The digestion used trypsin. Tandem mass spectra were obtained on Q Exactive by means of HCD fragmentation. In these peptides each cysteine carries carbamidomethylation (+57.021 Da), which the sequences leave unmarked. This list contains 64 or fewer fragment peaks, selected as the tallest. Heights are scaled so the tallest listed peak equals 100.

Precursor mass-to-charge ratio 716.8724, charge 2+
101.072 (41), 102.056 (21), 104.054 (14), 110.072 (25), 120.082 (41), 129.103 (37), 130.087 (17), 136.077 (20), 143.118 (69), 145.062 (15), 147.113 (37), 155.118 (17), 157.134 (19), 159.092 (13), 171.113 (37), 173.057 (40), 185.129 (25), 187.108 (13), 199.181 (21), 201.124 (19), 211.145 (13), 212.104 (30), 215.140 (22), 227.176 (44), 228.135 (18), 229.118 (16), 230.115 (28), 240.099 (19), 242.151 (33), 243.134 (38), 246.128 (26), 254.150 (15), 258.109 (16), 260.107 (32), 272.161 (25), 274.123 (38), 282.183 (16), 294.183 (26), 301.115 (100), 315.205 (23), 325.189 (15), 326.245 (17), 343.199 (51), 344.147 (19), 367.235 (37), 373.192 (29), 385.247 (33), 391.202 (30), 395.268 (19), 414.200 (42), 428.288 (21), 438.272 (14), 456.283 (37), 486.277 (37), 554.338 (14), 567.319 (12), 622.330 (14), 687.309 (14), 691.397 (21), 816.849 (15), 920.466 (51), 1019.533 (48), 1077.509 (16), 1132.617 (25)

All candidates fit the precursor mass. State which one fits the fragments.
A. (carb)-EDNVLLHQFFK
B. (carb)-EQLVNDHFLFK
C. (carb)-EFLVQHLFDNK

Choice B ((carb)-EQLVNDHFLFK).

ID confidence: 90%
Fragment annotation: imm(Q) 101.072 | imm(E) 102.056 | imm(H) 110.072 | imm(F) 120.082 | y(1)-H2O 129.103 | y(1)-NH3 130.087 | a(1) 145.062 | y(1) 147.113 | b(1) 173.057 | y(2) 294.183 | b(2) 301.115 | b(3) 414.200 | y(4) 554.338 | y(10)-NH3++ 622.330 | y(5) 691.397 | y(7) 920.466 | y(8) 1019.533 | y(9) 1132.617